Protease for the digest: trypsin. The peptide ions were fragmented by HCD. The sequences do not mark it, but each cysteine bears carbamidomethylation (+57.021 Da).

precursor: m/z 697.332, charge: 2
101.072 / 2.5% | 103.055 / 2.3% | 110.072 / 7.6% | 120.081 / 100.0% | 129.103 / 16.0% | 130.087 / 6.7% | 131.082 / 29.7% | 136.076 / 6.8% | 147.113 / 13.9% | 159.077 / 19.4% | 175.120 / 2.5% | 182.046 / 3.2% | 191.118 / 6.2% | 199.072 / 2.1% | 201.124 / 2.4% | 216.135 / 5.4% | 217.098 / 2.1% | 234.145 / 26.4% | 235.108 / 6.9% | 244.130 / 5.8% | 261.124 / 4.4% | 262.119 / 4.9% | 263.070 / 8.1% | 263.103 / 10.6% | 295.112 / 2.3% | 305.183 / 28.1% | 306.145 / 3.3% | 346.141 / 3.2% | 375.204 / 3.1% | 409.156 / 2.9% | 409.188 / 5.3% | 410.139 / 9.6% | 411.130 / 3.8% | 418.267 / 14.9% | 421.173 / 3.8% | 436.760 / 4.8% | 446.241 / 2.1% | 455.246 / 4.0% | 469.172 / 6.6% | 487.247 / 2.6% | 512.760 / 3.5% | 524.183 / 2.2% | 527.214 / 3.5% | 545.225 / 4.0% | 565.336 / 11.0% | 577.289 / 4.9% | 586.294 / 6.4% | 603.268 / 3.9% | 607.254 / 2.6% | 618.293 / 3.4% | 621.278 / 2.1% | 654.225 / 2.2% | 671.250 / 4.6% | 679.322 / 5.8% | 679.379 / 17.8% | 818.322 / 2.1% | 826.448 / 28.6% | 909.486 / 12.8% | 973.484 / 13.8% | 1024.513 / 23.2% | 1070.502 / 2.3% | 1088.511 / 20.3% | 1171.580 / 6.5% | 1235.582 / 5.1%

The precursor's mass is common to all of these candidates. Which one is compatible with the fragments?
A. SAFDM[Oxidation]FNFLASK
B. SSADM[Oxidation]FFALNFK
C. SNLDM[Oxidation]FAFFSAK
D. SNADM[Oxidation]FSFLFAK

SAFDM[Oxidation]FNFLASK, candidate A. How many b and y ions match? 15 for A, 1 for B, 2 for C and 1 for D.

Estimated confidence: 0.99
Annotation: 147.113 y1 +K, 234.145 y2 +S, 305.183 y3 +A, 418.267 y4 +L, 565.336 y5 +F, 679.379 y6 +N, 826.448 y7 +F, 973.484 y8 +M[Oxidation], 487.247 y8++, 1088.511 y9 +D, 1235.582 y10 +F, 618.293 y10++, 159.077 b2 +SA, 306.145 b3 +F, 421.173 b4 +D, 129.103 y1-H2O, 130.087 y1-NH3, 216.135 y2-H2O, 909.486 y8-CH4SO, 455.246 y8-CH4SO++, 1024.513 y9-CH4SO, 1070.502 y9-H2O, 1171.580 y10-CH4SO, 586.294 y10-CH4SO++, 131.082 a2, 235.108 int(FD-CO), 262.119 int(FN), 263.070 int(DM[Oxidation]), 263.103 int(FD), 295.112 int(M[Oxidation]F), 375.204 int(NFL), 409.156 int(M[Oxidation]FN), 409.188 int(FNF), 410.139 int(FDM[Oxidation]), 446.241 int(NFLA), 524.183 int(DM[Oxidation]FN), 120.081 imm. F